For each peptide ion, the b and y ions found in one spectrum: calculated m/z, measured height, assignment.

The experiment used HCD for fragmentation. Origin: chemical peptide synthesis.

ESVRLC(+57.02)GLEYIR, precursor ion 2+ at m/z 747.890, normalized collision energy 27
175.119[834] [y1]; 217.082[74] [b2]; 451.266[487] [y3]; 472.251[117] [b4]; 522.761[71] [b9++];
604.292[92] [b10++]; 683.369[999] [y11++]; 750.414[287] [y6]; 910.445[306] [y7]; 1023.529[288] [y8];
1044.514[557] [b9]; 1207.578[227] [b10]; 1320.662[370] [b11]

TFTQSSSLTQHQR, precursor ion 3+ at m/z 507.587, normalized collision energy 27
175.119[16] [y1]; 220.622[4] [y3++]; 249.123[185] [b2]; 303.178[45] [y2]; 335.175[21] [y5++];
350.171[24] [b3]; 391.717[9] [y6++]; 435.233[20] [y7++]; 440.236[56] [y3]; 478.230[3] [b4];
478.749[61] [y8++]; 522.265[273] [y9++]; 568.295[58] [y4]; 586.294[179] [y10++]; 609.791[4] [b11++];
636.818[999] [y11++]; 669.343[87] [y5]; 710.352[60] [y12++]; 782.427[28] [y6]; 869.459[33] [y7];
956.491[36] [y8]; 1043.523[124] [y9]

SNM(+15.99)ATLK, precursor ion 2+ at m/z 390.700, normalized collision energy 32
147.113[999] [y1]; 202.082[350] [b2]; 260.197[404] [y2]; 361.245[302] [y3]; 432.282[360] [y4];
579.317[454] [y5]